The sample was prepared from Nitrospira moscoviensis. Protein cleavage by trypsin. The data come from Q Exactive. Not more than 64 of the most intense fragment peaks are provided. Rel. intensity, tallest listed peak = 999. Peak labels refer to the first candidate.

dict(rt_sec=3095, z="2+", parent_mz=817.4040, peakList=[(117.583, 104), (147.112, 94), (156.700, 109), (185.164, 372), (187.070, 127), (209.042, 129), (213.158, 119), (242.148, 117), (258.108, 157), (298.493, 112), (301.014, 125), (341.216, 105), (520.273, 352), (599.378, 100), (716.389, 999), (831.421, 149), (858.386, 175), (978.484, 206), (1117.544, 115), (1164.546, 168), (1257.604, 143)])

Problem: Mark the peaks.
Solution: 147.112 [y1+] | 520.273 [y6+] | 716.389 [y8+] | 831.421 [y9+] | 978.484 [y10+] | 1164.546 [y12+] | 213.158 [b2+] | 341.216 [b3+] | 185.164 [a2+] | 187.070 [internal-EG] | 242.148 [internal-LQ] | 258.108 [internal-QE]

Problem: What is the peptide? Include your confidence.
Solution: VLQEGEFDPVGGSATK
Posterior probability: 99%

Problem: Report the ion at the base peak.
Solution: The peak at m/z 716.389 is the ion y8+, which here means the last 8 residues (PVGGSATK), charge 1+.

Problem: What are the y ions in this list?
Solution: y1, y6, y8, y9, y10 and y12.

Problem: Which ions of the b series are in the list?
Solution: b2 and b3.